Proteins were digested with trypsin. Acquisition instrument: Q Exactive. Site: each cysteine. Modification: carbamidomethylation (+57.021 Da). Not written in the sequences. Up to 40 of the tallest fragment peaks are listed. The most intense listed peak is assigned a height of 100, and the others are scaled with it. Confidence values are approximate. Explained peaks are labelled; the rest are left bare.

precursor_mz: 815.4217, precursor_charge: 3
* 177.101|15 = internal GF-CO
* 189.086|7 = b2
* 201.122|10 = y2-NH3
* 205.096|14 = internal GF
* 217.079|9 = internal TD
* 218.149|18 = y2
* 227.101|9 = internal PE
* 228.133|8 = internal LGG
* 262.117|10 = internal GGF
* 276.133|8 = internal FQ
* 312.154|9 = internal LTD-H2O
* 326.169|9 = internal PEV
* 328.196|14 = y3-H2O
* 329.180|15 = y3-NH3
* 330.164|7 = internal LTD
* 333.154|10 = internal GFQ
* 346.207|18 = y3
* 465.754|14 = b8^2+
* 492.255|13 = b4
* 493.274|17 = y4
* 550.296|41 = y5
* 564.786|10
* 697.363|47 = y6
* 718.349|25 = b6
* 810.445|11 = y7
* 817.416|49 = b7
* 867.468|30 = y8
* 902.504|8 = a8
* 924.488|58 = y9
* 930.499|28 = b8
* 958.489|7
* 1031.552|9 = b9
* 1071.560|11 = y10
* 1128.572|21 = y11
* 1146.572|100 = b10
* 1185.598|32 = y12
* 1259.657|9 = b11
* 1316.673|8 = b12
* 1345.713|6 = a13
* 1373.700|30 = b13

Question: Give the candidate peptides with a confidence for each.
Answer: STFRPEVLTDLGGFGGLFGFQAK - 99%

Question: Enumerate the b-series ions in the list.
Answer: b2, b4, b6, b7, b8, b9, b10, b11, b12 and b13.

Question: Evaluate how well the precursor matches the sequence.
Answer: From the calculated m/z, 815.4251, an error of -4.2 ppm follows.

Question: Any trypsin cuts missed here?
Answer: Missed cleavages: none.